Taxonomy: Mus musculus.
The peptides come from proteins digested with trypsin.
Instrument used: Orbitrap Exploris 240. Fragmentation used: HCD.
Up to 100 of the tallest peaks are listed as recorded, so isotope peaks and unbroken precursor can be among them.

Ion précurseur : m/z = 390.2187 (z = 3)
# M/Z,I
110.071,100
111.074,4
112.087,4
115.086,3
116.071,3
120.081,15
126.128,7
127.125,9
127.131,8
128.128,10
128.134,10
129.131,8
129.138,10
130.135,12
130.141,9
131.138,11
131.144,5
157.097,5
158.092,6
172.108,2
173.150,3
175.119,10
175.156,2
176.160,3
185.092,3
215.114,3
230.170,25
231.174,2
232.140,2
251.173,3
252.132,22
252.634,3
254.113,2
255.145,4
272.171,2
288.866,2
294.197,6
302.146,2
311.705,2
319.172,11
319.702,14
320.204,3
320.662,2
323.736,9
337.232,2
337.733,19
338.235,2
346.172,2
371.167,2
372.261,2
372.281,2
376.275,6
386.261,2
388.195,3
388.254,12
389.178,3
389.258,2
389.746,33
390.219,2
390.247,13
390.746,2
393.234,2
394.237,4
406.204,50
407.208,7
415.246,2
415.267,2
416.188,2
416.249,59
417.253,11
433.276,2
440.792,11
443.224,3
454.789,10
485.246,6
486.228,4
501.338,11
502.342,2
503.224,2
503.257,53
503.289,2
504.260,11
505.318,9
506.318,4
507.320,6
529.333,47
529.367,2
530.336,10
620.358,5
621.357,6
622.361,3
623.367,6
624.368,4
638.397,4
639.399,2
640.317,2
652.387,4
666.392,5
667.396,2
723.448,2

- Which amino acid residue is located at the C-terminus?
  Arginine [R].

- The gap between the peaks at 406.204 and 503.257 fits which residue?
  A difference of 97.053 is observed; it matches proline (P), residue mass 97.053.

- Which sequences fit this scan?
  #1 [TMT6plex]-WIHPSSGR: confident

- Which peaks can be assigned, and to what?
  * 175.119 = y(1)
* 232.140 = y(2)
* 319.172 = y(3)
* 406.204 = y(4)
* 503.257 = y(5)
* 252.132 = y(5)++
* 640.317 = y(6)
* 320.662 = y(6)++
* 416.249 = b(1)
* 529.333 = b(2)
* 666.392 = b(3)
* 158.092 = y(1)-NH3
* 215.114 = y(2)-NH3
* 302.146 = y(3)-NH3
* 388.195 = y(4)-H2O
* 485.246 = y(5)-H2O
* 486.228 = y(5)-NH3
* 388.254 = a(1)
* 501.338 = a(2)
* 638.397 = a(3)
* 390.219 = prec+++
* 157.097 = int(PS-CO)
* 185.092 = int(PS)
* 110.071 = immonium H
* 112.087 = immonium R-NH3
* 230.170 = intact tag
* 126.128 = reporter ion
* 127.125 = reporter ion
* 127.131 = reporter ion
* 128.128 = reporter ion
* 128.134 = reporter ion
* 129.131 = reporter ion
* 129.138 = reporter ion
* 130.135 = reporter ion
* 130.141 = reporter ion
* 131.138 = reporter ion
* 131.144 = reporter ion
* 111.074 = immonium H iso1
* 231.174 = intact tag iso1
* 252.634 = y(5)++ iso1
* 389.258 = a(1) iso1
* 407.208 = y(4) iso1
* 417.253 = b(1) iso1
* 502.342 = a(2) iso1
* 504.260 = y(5) iso1
* 530.336 = b(2) iso1
* 639.399 = a(3) iso1
* 667.396 = b(3) iso1